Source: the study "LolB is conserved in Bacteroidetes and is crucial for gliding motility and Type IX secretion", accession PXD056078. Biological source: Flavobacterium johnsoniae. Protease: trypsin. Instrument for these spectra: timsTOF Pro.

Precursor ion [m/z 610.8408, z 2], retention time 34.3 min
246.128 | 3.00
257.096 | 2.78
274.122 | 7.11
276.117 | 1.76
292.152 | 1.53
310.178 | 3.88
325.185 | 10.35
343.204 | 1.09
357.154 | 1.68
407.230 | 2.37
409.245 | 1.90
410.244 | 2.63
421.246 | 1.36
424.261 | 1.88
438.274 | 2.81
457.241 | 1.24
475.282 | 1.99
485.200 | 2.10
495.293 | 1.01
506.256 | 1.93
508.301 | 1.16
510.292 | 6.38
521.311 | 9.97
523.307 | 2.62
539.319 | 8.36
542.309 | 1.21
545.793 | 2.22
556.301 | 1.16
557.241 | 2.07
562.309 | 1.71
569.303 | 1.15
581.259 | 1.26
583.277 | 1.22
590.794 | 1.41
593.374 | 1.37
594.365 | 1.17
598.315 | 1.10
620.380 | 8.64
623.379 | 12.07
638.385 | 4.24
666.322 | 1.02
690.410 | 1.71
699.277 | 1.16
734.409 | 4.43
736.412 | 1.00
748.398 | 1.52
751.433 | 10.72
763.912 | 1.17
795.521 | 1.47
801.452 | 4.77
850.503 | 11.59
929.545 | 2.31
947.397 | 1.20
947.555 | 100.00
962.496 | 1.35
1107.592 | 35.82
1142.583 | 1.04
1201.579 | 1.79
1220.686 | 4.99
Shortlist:
- IC(+57.02)PVQITVYK 99%
Elemental formula: C56H93N13O15S
Bonds covered: 8 of 9
Source protein: Large ribosomal subunit protein uL11 (rplK, A5FIK2)
Residues: 53-62
Organism: Flavobacterium johnsoniae
Peak assignments:
246.128 → a2
274.122 → b2
310.178 → y2
325.185 → internal-PVQ
409.245 → y3
438.274 → internal-PVQI
510.292 → y4
539.319 → internal-PVQIT
623.379 → y5
638.385 → internal-PVQITV
734.409 → y6-NH3
751.433 → y6
850.503 → y7
929.545 → y8-H2O
947.555 → y8
1107.592 → y9